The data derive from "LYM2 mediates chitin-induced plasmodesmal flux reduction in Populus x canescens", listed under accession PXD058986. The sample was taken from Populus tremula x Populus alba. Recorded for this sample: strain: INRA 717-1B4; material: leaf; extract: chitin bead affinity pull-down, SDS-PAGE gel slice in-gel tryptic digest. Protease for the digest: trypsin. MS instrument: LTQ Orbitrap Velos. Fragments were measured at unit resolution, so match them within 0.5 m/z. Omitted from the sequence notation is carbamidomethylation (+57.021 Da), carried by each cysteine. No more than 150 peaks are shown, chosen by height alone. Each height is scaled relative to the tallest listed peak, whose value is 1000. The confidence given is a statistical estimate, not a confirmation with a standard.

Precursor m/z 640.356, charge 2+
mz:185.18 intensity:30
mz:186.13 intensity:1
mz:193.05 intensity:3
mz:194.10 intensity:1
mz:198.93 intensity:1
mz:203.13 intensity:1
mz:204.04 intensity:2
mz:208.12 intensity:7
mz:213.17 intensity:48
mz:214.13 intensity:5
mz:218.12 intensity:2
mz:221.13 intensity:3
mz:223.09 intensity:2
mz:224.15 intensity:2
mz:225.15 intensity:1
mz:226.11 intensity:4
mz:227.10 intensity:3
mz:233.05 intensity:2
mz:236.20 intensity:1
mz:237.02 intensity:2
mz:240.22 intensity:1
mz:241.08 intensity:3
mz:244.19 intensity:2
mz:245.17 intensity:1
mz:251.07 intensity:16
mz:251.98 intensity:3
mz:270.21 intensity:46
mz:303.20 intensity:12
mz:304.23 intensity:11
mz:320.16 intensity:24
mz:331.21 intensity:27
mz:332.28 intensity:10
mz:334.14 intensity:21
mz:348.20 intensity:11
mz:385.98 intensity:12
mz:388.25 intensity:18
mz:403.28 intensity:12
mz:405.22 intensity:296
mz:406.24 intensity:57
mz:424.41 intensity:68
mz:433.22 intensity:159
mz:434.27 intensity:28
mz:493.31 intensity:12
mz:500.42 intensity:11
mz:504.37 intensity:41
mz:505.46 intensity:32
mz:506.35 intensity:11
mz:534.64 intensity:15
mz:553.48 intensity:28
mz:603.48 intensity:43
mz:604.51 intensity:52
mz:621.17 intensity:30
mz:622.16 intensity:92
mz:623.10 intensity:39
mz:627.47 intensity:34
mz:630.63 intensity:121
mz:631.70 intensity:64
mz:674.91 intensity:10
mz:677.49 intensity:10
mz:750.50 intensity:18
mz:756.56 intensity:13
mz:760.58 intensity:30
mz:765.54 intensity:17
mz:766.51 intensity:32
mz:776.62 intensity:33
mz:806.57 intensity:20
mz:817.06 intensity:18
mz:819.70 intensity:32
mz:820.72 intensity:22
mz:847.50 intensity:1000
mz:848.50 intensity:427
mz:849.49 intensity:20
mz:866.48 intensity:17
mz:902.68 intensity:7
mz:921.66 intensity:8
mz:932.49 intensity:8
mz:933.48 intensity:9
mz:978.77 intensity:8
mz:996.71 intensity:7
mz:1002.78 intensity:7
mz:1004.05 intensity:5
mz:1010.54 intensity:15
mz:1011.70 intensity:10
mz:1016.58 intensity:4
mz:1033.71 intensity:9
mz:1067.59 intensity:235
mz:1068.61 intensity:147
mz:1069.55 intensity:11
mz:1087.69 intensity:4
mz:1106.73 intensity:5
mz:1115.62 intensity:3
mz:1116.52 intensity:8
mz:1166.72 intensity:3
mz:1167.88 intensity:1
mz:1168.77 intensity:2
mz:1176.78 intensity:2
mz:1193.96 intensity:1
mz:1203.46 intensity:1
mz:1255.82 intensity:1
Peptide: LVGYPFVTVER
Conf.: secure, 99%
Alternative assignments: nothing close
Chemical formula: C61H94N14O16 | Cleavages seen: 5 of 10 | Measured neutral mass: 1278.697 Da | Stretches of unproven order: L1-V2, P5-F6, T8-R11
Fragment annotation: 847.50 = y7; 848.50 = y7 13C; 405.22 = a4; 1067.59 = y9; 433.22 = b4; 1068.61 = y9 13C; 424.41 = y7(2+); 213.17 = b2; 270.21 = b3; 603.48 = y5; 504.37 = y4; 776.62 = b7; 185.18 = a2; 434.27 = b4 13C